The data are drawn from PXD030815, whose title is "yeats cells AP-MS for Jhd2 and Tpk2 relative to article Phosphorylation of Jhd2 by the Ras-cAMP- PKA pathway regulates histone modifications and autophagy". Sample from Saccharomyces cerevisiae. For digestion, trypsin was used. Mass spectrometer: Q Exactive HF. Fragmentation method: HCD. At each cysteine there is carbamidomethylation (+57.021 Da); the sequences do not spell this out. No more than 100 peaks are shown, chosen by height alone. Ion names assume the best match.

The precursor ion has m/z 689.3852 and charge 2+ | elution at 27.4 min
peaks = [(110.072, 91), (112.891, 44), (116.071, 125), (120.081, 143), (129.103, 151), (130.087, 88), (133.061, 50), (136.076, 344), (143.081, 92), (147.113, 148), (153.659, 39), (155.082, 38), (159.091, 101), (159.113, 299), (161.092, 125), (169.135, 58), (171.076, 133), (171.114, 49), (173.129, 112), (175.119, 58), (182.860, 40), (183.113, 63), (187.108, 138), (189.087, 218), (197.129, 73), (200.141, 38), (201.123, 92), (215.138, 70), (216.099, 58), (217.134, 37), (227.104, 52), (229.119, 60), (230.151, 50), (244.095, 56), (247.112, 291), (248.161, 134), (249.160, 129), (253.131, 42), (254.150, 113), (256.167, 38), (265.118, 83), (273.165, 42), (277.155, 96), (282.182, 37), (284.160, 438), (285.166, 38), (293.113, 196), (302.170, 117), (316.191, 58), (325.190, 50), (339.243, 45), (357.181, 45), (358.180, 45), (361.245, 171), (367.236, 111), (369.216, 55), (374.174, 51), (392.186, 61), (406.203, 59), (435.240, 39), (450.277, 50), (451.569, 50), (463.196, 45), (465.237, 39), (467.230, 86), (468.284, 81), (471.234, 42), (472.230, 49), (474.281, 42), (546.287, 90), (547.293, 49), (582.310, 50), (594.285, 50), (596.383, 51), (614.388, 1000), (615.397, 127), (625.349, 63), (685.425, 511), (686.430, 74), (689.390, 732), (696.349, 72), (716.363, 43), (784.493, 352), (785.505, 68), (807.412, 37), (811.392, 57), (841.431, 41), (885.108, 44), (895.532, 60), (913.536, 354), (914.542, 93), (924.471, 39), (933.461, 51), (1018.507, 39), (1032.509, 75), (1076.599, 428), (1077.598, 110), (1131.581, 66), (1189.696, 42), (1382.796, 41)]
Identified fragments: 614.388 y6, 689.390 p^2, 685.425 y7, 284.160 b3-18, 1076.599 y10, 913.536 y9, 784.493 y8, 136.076 immonium Y, 189.087 b2, 293.113 YE internal, 361.245 y3, 129.103 y1-18, 147.113 y1, 248.161 y2, 171.076 b2-18, 249.160 IY-28 internal, 615.397 y6 M+1, 161.092 a2, 302.170 b3, 254.150 PGV internal, 367.236 PGVL internal, 1077.598 y10 M+1, 277.155 IY internal, 914.542 y9 M+1, 201.123 EV-28 internal, 130.087 y1-17, 265.118 YE-28 internal, 468.284 PGVLT internal, 686.430 y7 M+1, 197.129 TI-18 internal, 215.138 TI internal, 895.532 y9-18, 229.119 EV internal, 596.383 y6-18, 325.190 VAPG internal, 230.151 y2-18, 171.114 VA internal, 465.237 b4, 285.166 b3-18 M+1, 155.082 PG internal
Peptide matches:
#1 STIYEVAPGVLTK, 99%
Modified residues: none; Mass error: +0.5 ppm; Share of listed intensity explained: 65%; Bonds covered: 9 of 12; Organism: Saccharomyces cerevisiae; Precursor neutral mass: 1376.756 Da; Peptide ends: one end was not made by the enzyme